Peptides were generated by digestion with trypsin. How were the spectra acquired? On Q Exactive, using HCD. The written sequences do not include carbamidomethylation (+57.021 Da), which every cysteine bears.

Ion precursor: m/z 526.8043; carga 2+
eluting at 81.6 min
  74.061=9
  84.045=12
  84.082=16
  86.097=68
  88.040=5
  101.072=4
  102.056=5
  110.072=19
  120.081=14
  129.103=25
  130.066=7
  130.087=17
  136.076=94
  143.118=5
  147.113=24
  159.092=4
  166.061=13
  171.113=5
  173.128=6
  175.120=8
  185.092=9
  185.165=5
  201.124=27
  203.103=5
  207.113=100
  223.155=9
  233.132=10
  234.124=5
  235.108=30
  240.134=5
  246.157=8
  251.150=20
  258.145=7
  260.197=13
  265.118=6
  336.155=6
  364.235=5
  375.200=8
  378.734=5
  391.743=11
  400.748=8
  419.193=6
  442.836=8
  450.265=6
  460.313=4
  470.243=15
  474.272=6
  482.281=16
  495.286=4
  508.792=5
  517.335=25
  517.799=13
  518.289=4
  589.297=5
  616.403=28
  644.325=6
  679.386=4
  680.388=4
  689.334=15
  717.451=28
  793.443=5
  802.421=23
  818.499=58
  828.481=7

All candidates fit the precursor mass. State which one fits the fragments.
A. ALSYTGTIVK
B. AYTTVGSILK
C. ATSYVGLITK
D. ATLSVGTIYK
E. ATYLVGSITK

B. The b and y ion matches total 3 for A, 9 for B, 1 for C, 2 for D and 3 for E.

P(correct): 99%
Ion assignments: T immonium (74.061) | K-NH3 immonium (84.082) | L/I immonium (86.097) | y1-H2O (129.103) | y1-NH3 (130.087) | Y immonium (136.076) | y1 (147.113) | int TV-CO (173.128) | int TT-H2O (185.092) | int TV (201.124) | int TT (203.103) | a2 (207.113) | b2 (235.108) | int TVG-H2O (240.134) | int TVG (258.145) | y2 (260.197) | int YT (265.118) | b3 (336.155) | y8-H2O++ (400.748) | b4-H2O (419.193) | y4 (460.313) | y9-H2O++ (482.281) | y5 (517.335) | precursor-H2O++ (517.799) | precursor-NH3++ (518.289) | y6 (616.403) | y7 (717.451) | y8 (818.499)